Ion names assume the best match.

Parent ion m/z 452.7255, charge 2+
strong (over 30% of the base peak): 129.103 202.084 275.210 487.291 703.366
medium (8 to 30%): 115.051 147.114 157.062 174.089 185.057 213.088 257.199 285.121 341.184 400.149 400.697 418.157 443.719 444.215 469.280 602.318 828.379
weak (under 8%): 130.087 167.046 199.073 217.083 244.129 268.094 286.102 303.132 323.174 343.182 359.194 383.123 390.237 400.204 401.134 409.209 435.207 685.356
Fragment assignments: y1 +K at 147.114; y2 +K at 275.210; y3 +D at 390.237; y4 +P at 487.291; y5 +D at 602.318; y6 +T at 703.366; y7++ +N at 409.209; b2 +SN at 202.084; b3 +T at 303.132; b4 +D at 418.157; y1-H2O at 129.103; y1-NH3 at 130.087; y2-H2O at 257.199; y4-H2O at 469.280; y6-H2O at 685.356; y6-H2O++ at 343.182; y7-H2O++ at 400.204; y7-NH3++ at 400.697; b2-NH3 at 185.057; b3-H2O at 285.121; b3-NH3 at 286.102; b4-H2O at 400.149; b4-NH3 at 401.134; a2 at 174.089; precursor-H2O++ at 443.719; precursor-NH3++ at 444.215; TD-H2O internal at 199.073; DP internal at 213.088; TD internal at 217.083; DK internal at 244.129; PDK internal at 341.184
Likeliest peptide: SNTDPDKK (confidence 0.99)
Calculated mass: 903.4298 Da | Share of listed intensity explained: 87% | Cleavages seen: 7 of 7 | Source protein: Endoribonuclease LACTB2 (LACTB2, Q53H82) | Residues: 276-283 | Taxon: Homo sapiens | Measured neutral mass: 903.436 Da | Order not fixed by the main ion series: none

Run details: Species: Homo sapiens. Fragmentation = HCD.